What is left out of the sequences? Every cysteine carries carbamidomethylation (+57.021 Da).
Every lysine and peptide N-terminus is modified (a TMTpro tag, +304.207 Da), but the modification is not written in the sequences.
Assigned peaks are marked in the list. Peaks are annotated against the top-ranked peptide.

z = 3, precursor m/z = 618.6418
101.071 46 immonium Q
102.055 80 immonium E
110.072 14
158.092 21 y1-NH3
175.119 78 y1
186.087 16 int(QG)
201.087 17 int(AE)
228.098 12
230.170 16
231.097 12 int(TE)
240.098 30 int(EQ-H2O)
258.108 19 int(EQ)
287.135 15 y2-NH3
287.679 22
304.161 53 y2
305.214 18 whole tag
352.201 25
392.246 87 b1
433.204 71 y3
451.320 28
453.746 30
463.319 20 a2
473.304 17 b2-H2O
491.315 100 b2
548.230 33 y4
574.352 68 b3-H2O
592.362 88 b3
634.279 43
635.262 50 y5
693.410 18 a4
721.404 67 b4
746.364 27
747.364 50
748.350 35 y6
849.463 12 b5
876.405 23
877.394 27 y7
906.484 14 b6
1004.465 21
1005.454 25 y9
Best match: SVTEQGAELSN(+0.98)EER
Certainty: almost certain
Could also be: n/a
Elemental formula: C69[13C]7H125N19[15N]2O32
Monoisotopic mass: 1852.8975 Da
Matched intensity: 79%
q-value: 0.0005
Source protein: 14-3-3 protein zeta/delta (YWHAZ, P63104)

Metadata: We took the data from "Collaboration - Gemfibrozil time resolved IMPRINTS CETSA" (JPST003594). The sample under study is from Homo sapiens. The sample: strain: PC3; fraction: 17. Digestion protease: trypsin. Instrument: Q Exactive, HCD.